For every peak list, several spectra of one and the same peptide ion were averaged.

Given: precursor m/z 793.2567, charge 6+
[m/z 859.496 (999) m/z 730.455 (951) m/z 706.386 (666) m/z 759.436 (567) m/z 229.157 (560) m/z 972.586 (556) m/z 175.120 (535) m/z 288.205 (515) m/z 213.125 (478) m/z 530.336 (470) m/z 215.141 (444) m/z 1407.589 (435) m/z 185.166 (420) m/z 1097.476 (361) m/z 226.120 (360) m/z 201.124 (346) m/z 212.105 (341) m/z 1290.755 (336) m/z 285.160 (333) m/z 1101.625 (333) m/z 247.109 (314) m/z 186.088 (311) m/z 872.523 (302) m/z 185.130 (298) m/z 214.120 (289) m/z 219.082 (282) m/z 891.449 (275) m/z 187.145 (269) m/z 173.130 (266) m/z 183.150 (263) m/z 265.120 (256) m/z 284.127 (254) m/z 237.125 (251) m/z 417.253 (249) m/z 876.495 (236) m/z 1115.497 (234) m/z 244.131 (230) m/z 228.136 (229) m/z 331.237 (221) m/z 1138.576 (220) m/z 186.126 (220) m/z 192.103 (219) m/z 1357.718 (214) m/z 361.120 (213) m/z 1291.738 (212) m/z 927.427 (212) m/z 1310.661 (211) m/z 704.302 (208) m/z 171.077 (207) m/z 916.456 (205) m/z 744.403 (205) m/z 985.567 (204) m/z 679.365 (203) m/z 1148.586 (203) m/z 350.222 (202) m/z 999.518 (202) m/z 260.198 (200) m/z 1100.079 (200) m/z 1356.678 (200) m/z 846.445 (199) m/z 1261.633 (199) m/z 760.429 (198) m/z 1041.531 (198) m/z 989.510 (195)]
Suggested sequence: IVHGGEKYTSSVVIDESVIQGIKDAASFAPLHN(+0.98)PAHLIGIEEALK (0.60)
Peak assignments:
- 260.198: y2 +LK
- 331.237: y3 +A
- 759.436: y7
- 872.523: y8 +I
- 1290.755: y12
- 350.222: b3 +IVH
- 1357.718: b13
- 679.365: b13++
- 1100.079: b21++
- 185.166: a2
- 760.429: y7 iso1
- 1291.738: y12 iso1

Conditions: Sample from Escherichia coli. Fragmented using HCD.